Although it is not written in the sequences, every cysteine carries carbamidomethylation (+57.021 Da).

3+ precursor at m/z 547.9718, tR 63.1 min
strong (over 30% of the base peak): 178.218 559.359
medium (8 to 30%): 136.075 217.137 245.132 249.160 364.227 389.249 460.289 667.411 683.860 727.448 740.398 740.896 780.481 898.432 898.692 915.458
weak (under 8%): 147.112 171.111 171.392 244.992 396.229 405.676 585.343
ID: MLLNLSENPAVAK(gg)K (prob. 0.98)
Modifications: a diglycine remnant of ubiquitin on K13 | Formula: C71H124N20O22S | Organism: Homo sapiens | Measured neutral mass: 1640.894 Da
Matched peaks:
| m/z | ion |
|---|---|
| 147.11 | y1 +K |
| 389.25 | y2 +K(gg) |
| 460.29 | y3 +A |
| 559.36 | y4 +V |
| 727.45 | y6 +PA |
| 364.23 | y6++ |
| 245.13 | b2 +ML |
| 585.34 | b5 +LNL |
| 915.46 | b8 +SEN |
| 898.43 | b8-NH3 |
| 217.14 | a2 |
| 171.11 | AV internal |

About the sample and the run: Taxonomy: Homo sapiens. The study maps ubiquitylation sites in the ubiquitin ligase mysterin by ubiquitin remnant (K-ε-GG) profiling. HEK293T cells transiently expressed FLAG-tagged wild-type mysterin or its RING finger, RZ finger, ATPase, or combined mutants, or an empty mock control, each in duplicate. Recorded for this sample: strain: HEK293T; material: cells; extract: K-ε-GG ubiquitin remnant peptide enrichment. Protease for the digest: trypsin. MS/MS on Orbitrap Fusion Lumos, fragmentation by HCD.